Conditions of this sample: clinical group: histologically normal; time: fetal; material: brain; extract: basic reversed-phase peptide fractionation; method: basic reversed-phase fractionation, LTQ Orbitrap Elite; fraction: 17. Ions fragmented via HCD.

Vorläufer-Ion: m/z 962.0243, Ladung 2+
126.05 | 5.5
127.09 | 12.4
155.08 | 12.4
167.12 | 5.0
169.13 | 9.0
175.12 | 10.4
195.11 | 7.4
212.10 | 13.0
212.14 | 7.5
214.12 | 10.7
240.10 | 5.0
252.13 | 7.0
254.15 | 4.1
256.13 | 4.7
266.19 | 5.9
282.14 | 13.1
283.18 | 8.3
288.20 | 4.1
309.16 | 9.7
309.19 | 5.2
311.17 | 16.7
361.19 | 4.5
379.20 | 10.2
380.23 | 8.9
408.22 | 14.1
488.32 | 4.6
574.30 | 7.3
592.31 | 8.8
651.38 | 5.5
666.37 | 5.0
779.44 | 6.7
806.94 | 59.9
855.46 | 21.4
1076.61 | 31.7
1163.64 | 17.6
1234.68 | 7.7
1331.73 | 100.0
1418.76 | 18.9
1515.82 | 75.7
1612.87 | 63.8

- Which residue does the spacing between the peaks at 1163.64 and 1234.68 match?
  The spacing comes out at 71.04. That corresponds to alanine (A), residue mass 71.04.

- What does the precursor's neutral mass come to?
  With 1.00728 as the proton mass, (m/z − 1.00728) × 2 = 1922.034 Da.

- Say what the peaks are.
  127.09 -> internal GP-CO, 155.08 -> internal GP, 167.12 -> internal PP-CO, 175.12 -> y1, 195.11 -> internal PP, 212.10 -> internal GGP, 214.12 -> b3, 252.13 -> internal GPP, 256.13 -> internal SPA, 282.14 -> internal PPS, 283.18 -> a4, 288.20 -> y2, 309.16 -> internal GGPP, 311.17 -> b4, 379.20 -> internal PPPS, 380.23 -> a5, 408.22 -> b5, 488.32 -> y4, 574.30 -> b7-H2O, 592.31 -> b7, 651.38 -> y5, 666.37 -> y12(2+), 779.44 -> y6, 806.94 -> y15(2+), 855.46 -> y16(2+), 1076.61 -> y9, 1163.64 -> y10, 1234.68 -> y11, 1331.73 -> y12, 1418.76 -> y13, 1515.82 -> y14, 1612.87 -> y15

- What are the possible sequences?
  VGGPPPSPASPSIQYSILR
Confidence: confident, 99%

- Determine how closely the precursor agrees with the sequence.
  Calculation gives m/z 962.0204, hence an error of +4.1 ppm.

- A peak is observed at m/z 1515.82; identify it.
  m/z 1515.82 is labelled y14, which refers to the last 14 residues (PSPASPSIQYSILR), charge 1+.